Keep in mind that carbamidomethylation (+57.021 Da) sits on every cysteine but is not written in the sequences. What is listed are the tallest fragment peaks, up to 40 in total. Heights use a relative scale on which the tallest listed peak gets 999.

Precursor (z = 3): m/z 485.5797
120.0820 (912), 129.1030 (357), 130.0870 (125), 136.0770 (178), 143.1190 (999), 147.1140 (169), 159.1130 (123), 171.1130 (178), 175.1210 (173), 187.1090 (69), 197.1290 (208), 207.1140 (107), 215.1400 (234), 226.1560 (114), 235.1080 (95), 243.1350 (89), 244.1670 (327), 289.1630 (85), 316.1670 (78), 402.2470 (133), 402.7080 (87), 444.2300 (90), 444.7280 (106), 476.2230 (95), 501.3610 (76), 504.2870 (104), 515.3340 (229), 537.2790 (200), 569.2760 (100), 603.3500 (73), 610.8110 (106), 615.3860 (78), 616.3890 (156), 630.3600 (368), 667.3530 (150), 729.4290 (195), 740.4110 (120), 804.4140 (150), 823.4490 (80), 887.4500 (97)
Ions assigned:
120.0820	immonium F
129.1030	y1-H2O
130.0870	y1-NH3
136.0770	immonium Y
143.1190	a2
147.1140	y1
159.1130	SV-CO internal
171.1130	b2
187.1090	SV internal
207.1140	FS-CO internal
226.1560	y2-H2O
235.1080	FS internal
244.1670	y2
402.7080	y6++
476.2230	b8++
504.2870	b5
537.2790	y9-CH4SO++
569.2760	y9++
603.3500	y5-CH4SO
667.3530	y5
740.4110	y6-CH4SO
804.4140	y6
887.4500	y7-CH4SO
Best match: GLFSVM(ox)HYLM(ox)PK
Match probability: 0.99
Competing matches: none in contention
Modified residues: oxidation on M6 and oxidation on M10; Molecular formula: C67H103N15O17S2; Error: +5.1 ppm; Share of listed intensity explained: 67%; Cleavages seen: 8 of 11; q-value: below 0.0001

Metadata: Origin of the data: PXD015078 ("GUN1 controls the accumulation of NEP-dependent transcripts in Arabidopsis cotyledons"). organism=Arabidopsis thaliana. Sample details: strain: Col-0; genotype: wild type; material: seedlings (cotyledons); treatment: lincomycin; time: 6 days after sowing; extract: soluble protein fraction. Protein cleavage by trypsin. The mass spectrometer was Q Exactive.